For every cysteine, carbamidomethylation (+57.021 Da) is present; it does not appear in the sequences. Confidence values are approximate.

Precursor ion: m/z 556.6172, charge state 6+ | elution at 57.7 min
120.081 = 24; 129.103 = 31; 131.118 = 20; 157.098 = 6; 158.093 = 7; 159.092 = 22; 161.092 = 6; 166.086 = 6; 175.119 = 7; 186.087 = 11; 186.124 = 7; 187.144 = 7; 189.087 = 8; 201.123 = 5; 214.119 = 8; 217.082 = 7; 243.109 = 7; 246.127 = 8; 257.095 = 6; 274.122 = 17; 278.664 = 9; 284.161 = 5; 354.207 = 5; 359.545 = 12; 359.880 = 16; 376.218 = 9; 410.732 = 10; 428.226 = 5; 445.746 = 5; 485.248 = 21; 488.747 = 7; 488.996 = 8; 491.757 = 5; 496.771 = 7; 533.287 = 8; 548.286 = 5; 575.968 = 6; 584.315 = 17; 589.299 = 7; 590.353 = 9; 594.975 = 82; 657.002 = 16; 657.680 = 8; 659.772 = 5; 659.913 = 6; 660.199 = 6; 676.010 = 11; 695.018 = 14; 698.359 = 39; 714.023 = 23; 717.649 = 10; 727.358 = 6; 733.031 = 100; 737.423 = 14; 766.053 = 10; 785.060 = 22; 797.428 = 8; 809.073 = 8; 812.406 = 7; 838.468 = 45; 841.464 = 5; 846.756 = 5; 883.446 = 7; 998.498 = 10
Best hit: DRGVGVNVNAGVGGGGWGEEEERKPRPIGTER
Probability: 90%
Modified residues: none; Formula: C139H224N48O48; Explained intensity: 58%; Backbone bonds with an ion: 15 of 31; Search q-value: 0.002; Source protein: Ankyrin repeat domain-containing protein 17 isoform X1 (LOC113496677, A0A7E5VUF2); Location: 2451-2482; Neutral mass: 3333.660 Da; Order taken from the database: D1-V4, N9-A10, E19-E31
Interpreted peaks:
ion	m/z
y1 +R	175.119
y14³⁺	575.968
y15³⁺ +G	594.975
y16³⁺ +W	657.002
y17³⁺ +G	676.010
y18³⁺ +G	695.018
y19³⁺ +G	714.023
y20³⁺ +G	733.031
y21³⁺ +V	766.053
y22³⁺ +G	785.060
y24³⁺ +NA	846.756
b4	428.226
b5 +G	485.248
b6 +V	584.315
b7 +N	698.359
b8 +V	797.428
b10²⁺ +NA	491.757
y1-NH3	158.093
y15-NH3²⁺	883.446
int. GV-CO	129.103
int. GV	157.098
int. NA	186.087
int. VN-CO	186.124
int. VN	214.119
int. NAG	243.109
Imm-W	159.092

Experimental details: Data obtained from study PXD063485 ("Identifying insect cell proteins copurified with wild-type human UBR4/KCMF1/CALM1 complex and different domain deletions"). Species of origin: Trichoplusia ni. Recorded for this sample: strain: High Five cells; material: purified recombinant human UBR4/KCMF1/CALM1 complex with copurified insect proteins; extract: HisTrap affinity and size-exclusion purification. Protease used: Asp-N. Instrument: Orbitrap Exploris 480, HCD.